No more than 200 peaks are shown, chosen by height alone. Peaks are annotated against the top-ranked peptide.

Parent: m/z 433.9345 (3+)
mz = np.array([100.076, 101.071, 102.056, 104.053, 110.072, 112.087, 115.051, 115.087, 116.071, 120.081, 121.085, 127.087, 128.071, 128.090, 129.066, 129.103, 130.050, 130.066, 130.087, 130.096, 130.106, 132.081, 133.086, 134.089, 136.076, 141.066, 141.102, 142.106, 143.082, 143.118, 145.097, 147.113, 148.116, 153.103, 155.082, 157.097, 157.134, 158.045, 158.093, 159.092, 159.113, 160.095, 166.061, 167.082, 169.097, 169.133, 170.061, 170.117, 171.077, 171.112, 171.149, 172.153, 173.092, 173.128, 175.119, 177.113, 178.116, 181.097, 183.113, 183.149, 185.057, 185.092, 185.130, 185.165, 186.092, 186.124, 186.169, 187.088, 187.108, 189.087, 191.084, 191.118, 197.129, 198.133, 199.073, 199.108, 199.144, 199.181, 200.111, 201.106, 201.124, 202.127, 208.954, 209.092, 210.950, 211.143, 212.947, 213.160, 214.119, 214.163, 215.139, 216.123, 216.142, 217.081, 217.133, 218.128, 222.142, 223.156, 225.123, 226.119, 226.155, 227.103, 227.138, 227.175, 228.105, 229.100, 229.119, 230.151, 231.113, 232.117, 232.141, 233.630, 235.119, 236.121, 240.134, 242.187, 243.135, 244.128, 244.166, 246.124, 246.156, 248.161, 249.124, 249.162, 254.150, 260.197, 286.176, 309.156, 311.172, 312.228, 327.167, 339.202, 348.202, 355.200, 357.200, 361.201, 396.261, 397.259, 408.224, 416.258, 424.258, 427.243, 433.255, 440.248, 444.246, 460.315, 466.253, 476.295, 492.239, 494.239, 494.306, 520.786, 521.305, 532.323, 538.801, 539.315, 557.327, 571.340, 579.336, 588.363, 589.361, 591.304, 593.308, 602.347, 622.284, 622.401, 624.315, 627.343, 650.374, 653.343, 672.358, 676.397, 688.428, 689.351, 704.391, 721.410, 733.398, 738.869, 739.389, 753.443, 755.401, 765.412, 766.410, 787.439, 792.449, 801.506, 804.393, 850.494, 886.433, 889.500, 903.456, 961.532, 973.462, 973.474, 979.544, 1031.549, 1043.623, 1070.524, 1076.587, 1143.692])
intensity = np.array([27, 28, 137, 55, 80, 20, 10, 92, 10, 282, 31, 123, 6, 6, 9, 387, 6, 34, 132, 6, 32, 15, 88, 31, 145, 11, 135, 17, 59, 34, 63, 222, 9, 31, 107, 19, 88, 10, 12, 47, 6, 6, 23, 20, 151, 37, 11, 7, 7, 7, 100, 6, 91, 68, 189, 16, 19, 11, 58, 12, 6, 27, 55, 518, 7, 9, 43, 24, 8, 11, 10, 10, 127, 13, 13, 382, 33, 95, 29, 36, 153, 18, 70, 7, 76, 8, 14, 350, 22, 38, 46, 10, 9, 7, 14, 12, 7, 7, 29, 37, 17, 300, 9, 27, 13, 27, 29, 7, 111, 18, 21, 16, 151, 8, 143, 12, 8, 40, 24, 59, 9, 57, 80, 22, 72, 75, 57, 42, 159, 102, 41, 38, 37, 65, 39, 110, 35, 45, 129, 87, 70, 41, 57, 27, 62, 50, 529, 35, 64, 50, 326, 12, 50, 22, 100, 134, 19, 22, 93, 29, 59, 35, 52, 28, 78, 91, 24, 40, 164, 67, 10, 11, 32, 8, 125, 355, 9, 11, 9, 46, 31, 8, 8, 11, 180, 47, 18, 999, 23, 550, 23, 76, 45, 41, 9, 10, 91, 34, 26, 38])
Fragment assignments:
Imm-H: 110.072
Imm-R-NH3: 112.087
y1-NH3: 158.093
y1: 175.119
a2: 185.165
a2 M+1: 186.169
b2: 213.160
int. AAA: 214.119
b2 M+1: 214.163
y2: 232.141
y4^2+: 233.630
int. PAA: 240.134
int. PAAA: 311.172
b3: 312.228
int. VPAA: 339.202
int. LPH: 348.202
int. PAAAL: 424.258
y4: 466.253
int. PAAALP: 521.305
y5: 579.336
y6: 650.374
y7-NH3: 704.391
y7: 721.410
y8: 792.449
y9: 889.500
Candidate: VIVVPAAALPHGR - 0.99
Monoisotopic mass: 1298.7823 Da
Explained intensity: 29%
Cleavages seen: 10 of 12
Observed mass: 1298.782 Da
Order taken from the database: V1-I2, P10-H11

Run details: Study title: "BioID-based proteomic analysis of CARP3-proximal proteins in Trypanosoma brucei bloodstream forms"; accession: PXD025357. The sample is from Trypanosoma brucei. Recorded for this sample: material: cells; time: bloodstream form. The digesting enzyme was trypsin. Instrument used: Q Exactive. The software merged each recognised isotope cluster into one peak at charge 1.